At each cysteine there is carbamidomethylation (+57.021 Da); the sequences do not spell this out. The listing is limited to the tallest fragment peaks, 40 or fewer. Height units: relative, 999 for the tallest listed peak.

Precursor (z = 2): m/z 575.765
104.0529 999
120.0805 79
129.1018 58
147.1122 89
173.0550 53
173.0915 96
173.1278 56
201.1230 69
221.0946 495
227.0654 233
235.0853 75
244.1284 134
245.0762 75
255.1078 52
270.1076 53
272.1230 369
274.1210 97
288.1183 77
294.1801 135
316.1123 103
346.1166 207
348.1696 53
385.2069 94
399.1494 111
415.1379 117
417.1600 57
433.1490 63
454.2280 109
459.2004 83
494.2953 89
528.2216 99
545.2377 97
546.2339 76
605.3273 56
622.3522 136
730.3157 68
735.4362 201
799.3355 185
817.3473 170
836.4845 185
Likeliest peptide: DGVLCGQSLMA [firm]
PTMs: only the fixed ones; Monoisotopic mass: 1149.5158 Da; Cleavages seen: 7 of 10; Neutral mass: 1149.515 Da
What each peak is: 221.0946 -> y2; 173.0550 -> b2; 272.1230 -> b3; 385.2069 -> b4; 545.2377 -> b5; 730.3157 -> b7; 817.3473 -> b8; 799.3355 -> b8-H2O; 244.1284 -> a3; 173.1278 -> internal SL-CO; 201.1230 -> internal SL; 274.1210 -> internal LC; 346.1166 -> internal CGQ; 433.1490 -> internal CGQS; 459.2004 -> internal LCGQ; 104.0529 -> immonium M

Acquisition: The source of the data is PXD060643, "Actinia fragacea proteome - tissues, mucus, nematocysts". The sample analysed here came from Actinia fragacea. Conditions of this sample: extract: SDT buffer protein extract, trypsin digest. Protease: trypsin. The peptide ions were fragmented by HCD; the mass spectrometer was Q Exactive HF.